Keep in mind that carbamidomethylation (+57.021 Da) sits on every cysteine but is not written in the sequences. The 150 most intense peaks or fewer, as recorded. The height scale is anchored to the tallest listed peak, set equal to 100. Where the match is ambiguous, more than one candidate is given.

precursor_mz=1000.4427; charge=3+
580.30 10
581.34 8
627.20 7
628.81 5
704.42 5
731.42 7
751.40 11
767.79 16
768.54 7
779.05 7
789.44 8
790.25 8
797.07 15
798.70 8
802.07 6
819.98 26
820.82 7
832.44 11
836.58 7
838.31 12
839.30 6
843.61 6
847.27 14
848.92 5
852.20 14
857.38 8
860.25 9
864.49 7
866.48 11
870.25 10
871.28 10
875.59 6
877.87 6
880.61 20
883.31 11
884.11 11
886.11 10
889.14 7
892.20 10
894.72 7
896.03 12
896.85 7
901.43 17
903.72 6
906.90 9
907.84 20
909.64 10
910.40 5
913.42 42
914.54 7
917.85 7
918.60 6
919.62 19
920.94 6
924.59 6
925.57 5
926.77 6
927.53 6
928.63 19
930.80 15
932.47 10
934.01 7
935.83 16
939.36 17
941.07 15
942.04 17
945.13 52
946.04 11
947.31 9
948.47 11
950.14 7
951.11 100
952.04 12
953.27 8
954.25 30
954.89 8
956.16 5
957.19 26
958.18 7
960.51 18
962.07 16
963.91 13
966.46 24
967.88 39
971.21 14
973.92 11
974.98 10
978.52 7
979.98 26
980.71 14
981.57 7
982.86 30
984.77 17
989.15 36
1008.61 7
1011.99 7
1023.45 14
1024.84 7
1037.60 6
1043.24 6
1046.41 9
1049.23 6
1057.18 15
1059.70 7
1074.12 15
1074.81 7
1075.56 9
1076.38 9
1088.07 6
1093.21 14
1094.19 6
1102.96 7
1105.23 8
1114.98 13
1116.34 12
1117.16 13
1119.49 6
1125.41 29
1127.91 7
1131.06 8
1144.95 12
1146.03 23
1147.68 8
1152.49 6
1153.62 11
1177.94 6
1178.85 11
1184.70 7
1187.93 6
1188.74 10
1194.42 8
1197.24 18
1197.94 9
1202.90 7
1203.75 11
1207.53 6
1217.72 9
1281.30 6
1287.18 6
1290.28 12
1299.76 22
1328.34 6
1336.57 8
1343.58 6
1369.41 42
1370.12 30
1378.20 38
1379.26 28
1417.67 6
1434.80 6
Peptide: EAESCDCLQGFQLTHSLGGGTGSGM(+15.99)GTLL (moderate, 70%)
Observed mass: 2998.306 Da
Fragment assignments: y_8 751.40, b_7 or y_18++ 852.20, b_16++ 932.47, y_20-H2O++ 945.13, b_8-H2O 947.31, y_20++ 954.25, y_11 966.46, b_17++ 989.15, y_12 1023.45, b_22++ 1153.62, b_23++ 1197.24, b_27++ 1378.20

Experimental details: The sample was sourced from Homo sapiens. Sample conditions: strain: U1 (HIV-1 infected promonocytic cell line); material: cell lysate, PMA-differentiated monocyte-derived macrophages; treatment: biotinylated cannabidiol bait; extract: streptavidin pull-down, low salt wash (TNE50 + 0.1% NP40). Proteins were digested with trypsin. The measurements used Orbitrap Fusion as the mass spectrometer and CID for fragmentation. Expect fragment mass errors of up to 0.5 m/z.